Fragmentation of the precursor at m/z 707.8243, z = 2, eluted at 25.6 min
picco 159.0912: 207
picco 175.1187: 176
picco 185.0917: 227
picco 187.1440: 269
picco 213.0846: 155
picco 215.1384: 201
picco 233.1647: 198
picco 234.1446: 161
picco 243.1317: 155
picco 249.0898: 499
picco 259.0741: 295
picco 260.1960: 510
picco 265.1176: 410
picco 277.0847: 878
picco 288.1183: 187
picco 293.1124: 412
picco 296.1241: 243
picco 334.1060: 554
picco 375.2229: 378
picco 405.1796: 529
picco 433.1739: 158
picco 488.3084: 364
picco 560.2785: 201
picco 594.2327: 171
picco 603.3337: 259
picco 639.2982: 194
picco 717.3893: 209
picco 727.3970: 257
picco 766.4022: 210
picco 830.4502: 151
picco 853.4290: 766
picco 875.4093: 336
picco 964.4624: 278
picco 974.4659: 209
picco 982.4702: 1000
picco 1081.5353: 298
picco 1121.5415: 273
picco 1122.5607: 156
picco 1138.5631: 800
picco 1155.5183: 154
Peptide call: M[Oxidation]EGVESYDIDIK
Probability correct: 99%
Other contenders: -
Monoisotopic mass: 1413.6334 Da; Precursor error: +0.5 ppm; Intensity explained: 63%; Bonds covered: 9 of 11; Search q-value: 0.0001; Measured neutral mass: 1413.634 Da
Identified fragments: 260.1960 y2, 375.2229 y3, 488.3084 y4, 603.3337 y5, 766.4022 y6, 853.4290 y7, 982.4702 y8, 1081.5353 y9, 1138.5631 y10, 277.0847 b2, 334.1060 b3, 433.1739 b4, 964.4624 y8-H2O, 1121.5415 y10-NH3, 213.0846 b2-CH4SO, 259.0741 b2-H2O, 249.0898 a2, 405.1796 a4

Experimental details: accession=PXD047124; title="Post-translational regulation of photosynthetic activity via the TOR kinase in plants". Derived from Nicotiana benthamiana. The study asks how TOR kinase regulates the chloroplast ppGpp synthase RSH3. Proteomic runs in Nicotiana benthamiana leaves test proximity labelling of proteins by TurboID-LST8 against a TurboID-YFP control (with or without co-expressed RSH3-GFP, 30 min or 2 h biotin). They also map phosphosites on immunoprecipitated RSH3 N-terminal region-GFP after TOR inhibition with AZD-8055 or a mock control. Recorded for this sample: material: leaf; treatment: biotin labelling; extract: streptavidin enrichment of biotinylated proteins. Digest: trypsin. Instrument used: Q Exactive. Fragmentation used: HCD.